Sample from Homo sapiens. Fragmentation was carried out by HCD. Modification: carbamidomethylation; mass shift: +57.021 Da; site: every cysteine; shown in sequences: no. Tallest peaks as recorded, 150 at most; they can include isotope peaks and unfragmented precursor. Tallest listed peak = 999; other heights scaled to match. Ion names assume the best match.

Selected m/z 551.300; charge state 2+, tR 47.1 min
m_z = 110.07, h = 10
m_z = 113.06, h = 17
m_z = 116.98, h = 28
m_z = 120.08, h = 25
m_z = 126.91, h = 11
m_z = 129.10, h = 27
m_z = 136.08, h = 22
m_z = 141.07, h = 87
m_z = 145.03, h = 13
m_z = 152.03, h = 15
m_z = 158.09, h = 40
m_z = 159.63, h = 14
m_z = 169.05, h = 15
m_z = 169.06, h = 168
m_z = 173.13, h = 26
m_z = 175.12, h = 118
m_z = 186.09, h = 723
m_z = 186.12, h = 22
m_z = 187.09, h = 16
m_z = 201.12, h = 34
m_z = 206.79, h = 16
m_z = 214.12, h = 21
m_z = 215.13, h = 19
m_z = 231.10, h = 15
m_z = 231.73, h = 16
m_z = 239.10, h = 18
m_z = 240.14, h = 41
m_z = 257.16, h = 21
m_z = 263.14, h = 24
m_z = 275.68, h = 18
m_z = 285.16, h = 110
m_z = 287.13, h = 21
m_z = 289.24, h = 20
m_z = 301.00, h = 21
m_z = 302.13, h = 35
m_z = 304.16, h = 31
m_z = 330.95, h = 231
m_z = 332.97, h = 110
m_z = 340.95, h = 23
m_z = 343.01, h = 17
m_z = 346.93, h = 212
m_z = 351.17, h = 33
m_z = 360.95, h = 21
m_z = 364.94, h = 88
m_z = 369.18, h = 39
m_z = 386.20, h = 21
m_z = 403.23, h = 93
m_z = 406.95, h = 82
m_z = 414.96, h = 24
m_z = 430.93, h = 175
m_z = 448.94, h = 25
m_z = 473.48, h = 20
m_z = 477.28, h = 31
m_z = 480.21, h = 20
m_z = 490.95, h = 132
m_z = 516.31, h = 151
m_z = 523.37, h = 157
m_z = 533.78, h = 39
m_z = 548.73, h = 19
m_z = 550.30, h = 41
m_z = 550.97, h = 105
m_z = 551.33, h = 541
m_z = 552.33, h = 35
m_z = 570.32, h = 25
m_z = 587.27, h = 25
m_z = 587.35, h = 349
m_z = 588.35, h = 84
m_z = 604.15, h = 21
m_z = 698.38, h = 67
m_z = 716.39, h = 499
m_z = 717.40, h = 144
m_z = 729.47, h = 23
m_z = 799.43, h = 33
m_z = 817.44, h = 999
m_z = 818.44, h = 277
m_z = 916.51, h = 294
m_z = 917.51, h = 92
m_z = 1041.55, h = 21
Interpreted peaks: y1 +R = 175.12, y2 +E = 304.16, y3 +V = 403.23, y4 +L = 516.31, y5 +A = 587.35, y6 +E = 716.39, y7 +T = 817.44, y8 +V = 916.51, b2 +AN = 186.09, b3 +V = 285.16, b4 +T = 386.20, y2-17 = 287.13, y5-17 = 570.32, y6-18 = 698.38, y7-18 = 799.43, b2-17 = 169.06, b4-17 = 369.18, a2 = 158.09, a3 = 257.16, int. VT-28 = 173.13, int. NV-28 = 186.12, int. VT = 201.12, int. NV = 214.12, int. TE = 231.10, int. TEA = 302.13, b2 M+1 = 187.09, y5 M+1 = 588.35, y6 M+1 = 717.40, y7 M+1 = 818.44, y8 M+1 = 917.51
Best candidate: ANVTEALVER
Match probability: 0.99
Alternative assignments: none
Modified residues: none
Molecular formula: C46H80N14O17
Protein match: Putative nuclease HARBI1 (HARBI1, Q96MB7)
Protein's organism: Homo sapiens
Residues whose order the peaks leave open: A1-N2